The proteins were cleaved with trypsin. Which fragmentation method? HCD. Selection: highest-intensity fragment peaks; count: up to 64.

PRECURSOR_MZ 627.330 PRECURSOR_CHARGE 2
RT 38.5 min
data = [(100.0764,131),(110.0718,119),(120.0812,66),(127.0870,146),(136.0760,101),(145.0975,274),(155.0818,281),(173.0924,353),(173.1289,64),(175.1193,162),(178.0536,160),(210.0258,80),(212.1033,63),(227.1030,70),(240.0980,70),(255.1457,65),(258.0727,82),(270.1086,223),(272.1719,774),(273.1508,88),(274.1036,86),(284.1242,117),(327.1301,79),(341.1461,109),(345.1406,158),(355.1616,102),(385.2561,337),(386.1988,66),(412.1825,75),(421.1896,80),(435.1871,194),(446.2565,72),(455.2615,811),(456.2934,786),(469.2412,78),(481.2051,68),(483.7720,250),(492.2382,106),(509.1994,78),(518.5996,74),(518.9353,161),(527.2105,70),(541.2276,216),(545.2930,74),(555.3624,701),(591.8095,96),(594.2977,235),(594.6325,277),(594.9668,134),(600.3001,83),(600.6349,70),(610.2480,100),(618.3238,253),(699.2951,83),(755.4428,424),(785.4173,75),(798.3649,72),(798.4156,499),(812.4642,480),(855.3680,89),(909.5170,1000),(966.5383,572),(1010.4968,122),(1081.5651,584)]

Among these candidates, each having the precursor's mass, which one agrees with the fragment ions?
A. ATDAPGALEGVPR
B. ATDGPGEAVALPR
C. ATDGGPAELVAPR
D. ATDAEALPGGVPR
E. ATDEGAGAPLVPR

Answer: B
Matches among the b and y ions: 7 for A, 17 for B, 13 for C, 7 for D and 7 for E.

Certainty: 0.99
Annotated peaks: 145.10 (a_2), 155.08 (b_2-H2O), 173.09 (b_2), 175.12 (y_1), 212.10 (GPG internal), 255.15 (y_2-NH3), 270.11 (b_3-H2O), 272.17 (y_2), 274.10 (TDG internal), 284.12 (PGE internal), 327.13 (b_4-H2O), 341.15 (GPGE internal), 345.14 (b_4), 355.16 (PGEA internal), 385.26 (y_3), 446.26 (y_9-H2O(2+)), 455.26 (y_9(2+)), 456.29 (y_4), 481.21 (b_6-H2O), 483.77 (y_10(2+)), 555.36 (y_5), 591.81 (y_12(2+)), 610.25 (b_7-H2O), 618.32 (precursor-H2O(2+)), 699.30 (b_8), 755.44 (y_7), 798.36 (b_9), 812.46 (y_8), 909.52 (y_9), 966.54 (y_10), 1081.57 (y_11)